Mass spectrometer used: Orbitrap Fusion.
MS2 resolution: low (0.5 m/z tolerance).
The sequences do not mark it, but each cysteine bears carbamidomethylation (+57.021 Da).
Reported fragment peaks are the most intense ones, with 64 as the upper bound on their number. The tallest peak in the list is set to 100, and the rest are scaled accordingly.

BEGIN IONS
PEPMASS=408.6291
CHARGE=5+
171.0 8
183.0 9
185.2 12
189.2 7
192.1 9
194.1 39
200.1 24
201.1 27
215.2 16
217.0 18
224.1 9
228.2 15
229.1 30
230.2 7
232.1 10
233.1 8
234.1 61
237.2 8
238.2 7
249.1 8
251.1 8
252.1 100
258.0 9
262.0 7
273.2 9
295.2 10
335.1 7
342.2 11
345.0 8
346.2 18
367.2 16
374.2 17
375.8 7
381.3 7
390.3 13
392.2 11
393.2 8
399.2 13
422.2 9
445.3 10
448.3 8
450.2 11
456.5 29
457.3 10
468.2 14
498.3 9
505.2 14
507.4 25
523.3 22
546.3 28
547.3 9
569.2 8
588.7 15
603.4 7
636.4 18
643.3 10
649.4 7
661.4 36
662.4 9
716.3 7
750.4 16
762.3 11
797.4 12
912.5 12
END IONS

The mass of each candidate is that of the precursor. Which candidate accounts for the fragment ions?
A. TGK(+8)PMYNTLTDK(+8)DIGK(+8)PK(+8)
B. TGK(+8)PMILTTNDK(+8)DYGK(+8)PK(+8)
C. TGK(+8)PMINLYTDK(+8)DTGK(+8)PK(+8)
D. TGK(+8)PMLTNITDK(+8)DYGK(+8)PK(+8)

Choose C, TGK(+8)PMINLYTDK(+8)DTGK(+8)PK(+8). Matched b and y ions by option: 9 for A, 9 for B, 22 for C and 9 for D.

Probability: 0.99
Explained peaks:
  234.1 y2-H2O
  252.1 y2
  262.0 b5^2
  295.2 b3
  374.2 b4-H2O
  375.8 b7^2
  392.2 b4
  445.3 y4
  507.4 y9^2
  523.3 b5
  546.3 y5
  547.3 y5 13C
  588.7 y10^2
  636.4 b6
  661.4 y6
  662.4 y6 13C
  750.4 b7
  797.4 y7
  912.5 y8